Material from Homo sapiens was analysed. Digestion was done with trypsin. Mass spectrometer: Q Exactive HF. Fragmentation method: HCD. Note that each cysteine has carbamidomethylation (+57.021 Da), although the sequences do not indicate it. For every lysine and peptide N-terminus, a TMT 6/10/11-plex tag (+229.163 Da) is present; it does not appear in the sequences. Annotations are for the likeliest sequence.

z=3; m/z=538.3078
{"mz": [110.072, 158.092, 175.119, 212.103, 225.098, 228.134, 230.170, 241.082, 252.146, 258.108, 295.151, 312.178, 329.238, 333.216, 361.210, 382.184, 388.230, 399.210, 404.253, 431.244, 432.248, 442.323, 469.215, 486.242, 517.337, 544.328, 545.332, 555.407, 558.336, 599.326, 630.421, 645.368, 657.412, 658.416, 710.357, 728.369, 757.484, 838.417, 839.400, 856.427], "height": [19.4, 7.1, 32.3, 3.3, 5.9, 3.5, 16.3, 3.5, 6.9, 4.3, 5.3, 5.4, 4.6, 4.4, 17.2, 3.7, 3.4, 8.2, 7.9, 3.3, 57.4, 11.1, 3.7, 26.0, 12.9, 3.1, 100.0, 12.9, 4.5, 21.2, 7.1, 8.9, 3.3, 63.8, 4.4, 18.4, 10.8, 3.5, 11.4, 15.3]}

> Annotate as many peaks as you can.
175.119 y1 | 312.178 y2 | 399.210 y3 | 486.242 y4 | 599.326 y5 | 728.369 y6 | 856.427 y7 | 361.210 b1 | 432.248 b2 | 545.332 b3 | 658.416 b4 | 757.484 b5 | 158.092 y1-17 | 295.151 y2-17 | 382.184 y3-17 | 469.215 y4-17 | 710.357 y6-18 | 838.417 y7-18 | 839.400 y7-17 | 333.216 a1 | 404.253 a2 | 517.337 a3 | 630.421 a4 | 225.098 int SH | 228.134 int VQ | 258.108 int QE | 110.072 imm H | 230.170 intact tag

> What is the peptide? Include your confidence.
MALLVQELSSHR, secure

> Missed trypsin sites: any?
It has none.

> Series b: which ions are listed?
b1, b2, b3, b4 and b5.